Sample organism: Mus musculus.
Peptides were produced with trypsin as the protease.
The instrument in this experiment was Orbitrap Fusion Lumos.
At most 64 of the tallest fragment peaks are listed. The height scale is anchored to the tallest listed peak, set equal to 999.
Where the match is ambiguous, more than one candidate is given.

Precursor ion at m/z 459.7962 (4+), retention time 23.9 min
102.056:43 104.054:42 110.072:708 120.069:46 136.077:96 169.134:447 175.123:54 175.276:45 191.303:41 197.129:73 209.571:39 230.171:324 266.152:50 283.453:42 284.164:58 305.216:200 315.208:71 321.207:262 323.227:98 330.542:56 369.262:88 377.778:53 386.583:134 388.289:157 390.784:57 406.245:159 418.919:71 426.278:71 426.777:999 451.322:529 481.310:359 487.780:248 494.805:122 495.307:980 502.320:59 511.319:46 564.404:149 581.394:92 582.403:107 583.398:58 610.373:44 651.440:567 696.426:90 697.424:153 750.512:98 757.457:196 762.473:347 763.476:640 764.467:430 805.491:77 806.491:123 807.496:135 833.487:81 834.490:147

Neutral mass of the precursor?
A neutral mass of 1835.156 Da follows from (m/z − 1.00728) × 4.

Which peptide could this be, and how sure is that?
(tmtpro)-K(tmtpro)DHPVSLK(tmtpro) (99%)

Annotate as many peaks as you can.
* 451.322 = y1
* 564.404 = y2
* 651.440 = y3
* 750.512 = y4
* 369.262 = b1^2+
* 426.777 = b2^2+
* 495.307 = b3^2+
* 330.542 = b3^3+
* 266.152 = int. PVS-H2O
* 284.164 = int. PVS
* 110.072 = Imm-H
* 305.216 = tag ion